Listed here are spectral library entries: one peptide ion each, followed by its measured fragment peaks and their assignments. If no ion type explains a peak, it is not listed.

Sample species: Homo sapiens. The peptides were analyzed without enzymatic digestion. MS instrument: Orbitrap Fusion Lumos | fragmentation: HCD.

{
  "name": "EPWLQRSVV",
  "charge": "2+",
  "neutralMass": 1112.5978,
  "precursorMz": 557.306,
  "peak_mz": [118.086, 159.092, 199.108, 209.092, 227.103, 395.171, 396.711, 460.288, 492.785, 508.255, 571.319, 588.346, 701.431, 792.416, 879.447, 887.510, 978.515],
  "I": [15, 59, 10, 30, 11, 93, 10, 36, 15, 16, 10, 100, 73, 14, 37, 69, 34],
  "ion": ["y1", "immonium W", "a2", "b2-18", "b2", "b3-18", "b6-18(2+)", "y4", "y8(2+)", "b4-18", "y5-17", "y5", "y6", "b6-18", "b7-18", "y7", "b8-18"]
}
Confidence in the match: confident, 99%

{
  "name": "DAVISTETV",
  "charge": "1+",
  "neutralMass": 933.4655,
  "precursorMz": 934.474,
  "peak_mz": [159.076, 187.071, 201.123, 213.087, 219.134, 231.097, 258.145, 286.140, 300.119, 318.130, 330.165, 399.223, 419.176, 431.213, 468.245, 486.257, 518.247],
  "I": [5, 28, 10, 5, 10, 8, 9, 100, 9, 4, 6, 23, 7, 9, 4, 6, 6],
  "ion": ["a2", "b2", "y2-18", "int(TE-18)", "y2", "int(TE)", "a3", "b3", "int(STE-18)", "int(STE)", "y3-18", "b4", "int(STET)", "y4-18", "b5-18", "b5", "y5-18"]
}
Confidence in the match: confident, 99%

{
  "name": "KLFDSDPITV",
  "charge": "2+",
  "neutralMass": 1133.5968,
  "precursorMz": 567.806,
  "peak_mz": [118.086, 120.081, 183.149, 201.123, 211.144, 219.134, 312.192, 402.200, 411.261, 504.282, 509.265, 688.331, 706.340, 803.392, 888.484, 898.468, 916.477, 999.517, 1017.526],
  "I": [15, 10, 9, 30, 6, 100, 10, 13, 10, 8, 12, 12, 76, 30, 19, 7, 91, 10, 16],
  "ion": ["y1", "immonium F", "int(PI-28)", "y2-18", "int(PI)", "y2", "int(PIT)", "b7(2+)", "y4-18", "b4", "b9(2+)", "b6-18", "b6", "b7", "a8", "b8-18", "b8", "b9-18", "b9"]
}
Confidence in the match: confident, 99%

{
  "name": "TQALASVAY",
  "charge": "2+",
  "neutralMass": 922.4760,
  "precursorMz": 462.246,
  "peak_mz": [136.076, 182.081, 185.129, 187.108, 230.114, 240.134, 253.118, 256.166, 258.145, 301.151, 313.186, 384.225, 386.240, 396.225, 414.235, 467.263, 485.272, 554.293, 572.304, 653.361],
  "I": [39, 100, 4, 3, 15, 4, 35, 4, 3, 25, 4, 3, 3, 3, 7, 5, 8, 17, 11, 9],
  "ion": ["immonium Y", "y1", "int(AL)", "int(SV)", "b2", "int(ASV-18)", "y2", "int(ALA)", "int(ASV)", "b3", "int(QAL)", "int(QALA)", "a4", "b4-18", "b4", "b5-18", "b5", "b6-18", "b6", "b7-18"]
}
Confidence in the match: confident, 99%